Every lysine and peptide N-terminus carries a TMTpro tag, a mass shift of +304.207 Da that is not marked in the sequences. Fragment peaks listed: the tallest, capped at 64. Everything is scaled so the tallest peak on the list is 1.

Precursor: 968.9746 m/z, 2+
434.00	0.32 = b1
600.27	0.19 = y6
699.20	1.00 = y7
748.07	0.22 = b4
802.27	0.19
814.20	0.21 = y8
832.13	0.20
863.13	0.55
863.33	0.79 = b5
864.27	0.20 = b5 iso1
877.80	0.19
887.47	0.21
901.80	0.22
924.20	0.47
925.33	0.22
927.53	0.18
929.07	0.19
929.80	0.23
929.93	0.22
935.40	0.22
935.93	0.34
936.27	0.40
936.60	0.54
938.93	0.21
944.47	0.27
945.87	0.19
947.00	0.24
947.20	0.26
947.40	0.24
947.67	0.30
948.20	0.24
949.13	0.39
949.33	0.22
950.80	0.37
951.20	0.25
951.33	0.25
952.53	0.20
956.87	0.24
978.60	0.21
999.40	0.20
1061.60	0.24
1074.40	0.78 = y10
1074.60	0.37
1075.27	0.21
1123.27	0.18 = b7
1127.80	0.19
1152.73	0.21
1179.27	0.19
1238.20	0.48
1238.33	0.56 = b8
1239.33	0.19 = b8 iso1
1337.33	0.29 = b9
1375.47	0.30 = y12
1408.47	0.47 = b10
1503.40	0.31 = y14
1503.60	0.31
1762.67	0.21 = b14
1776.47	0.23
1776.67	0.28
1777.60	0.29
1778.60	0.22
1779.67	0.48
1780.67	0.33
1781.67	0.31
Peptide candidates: {"EGAWDMEDVAPTGVR": "very strong"}
PTMs: only the fixed ones
Molecular formula: C77[13C]7H130N20[15N]2O28S
Monoisotopic mass: 1935.9321 Da
Precursor mass error: +1.3 ppm
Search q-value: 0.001
Source protein: PHD and RING finger domain-containing protein 1 (PHRF1, Q9P1Y6)
Taxon: Homo sapiens

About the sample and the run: The material is from Homo sapiens. The sample: material: pluripotent stem cell chromatin; extract: anti-PCGF3+5 chromatin immunoprecipitation (RIME). Proteolysis was carried out with trypsin. Precursors were fragmented using CID; instrument: Orbitrap Fusion Lumos. MS2 resolution: low (0.5 m/z tolerance).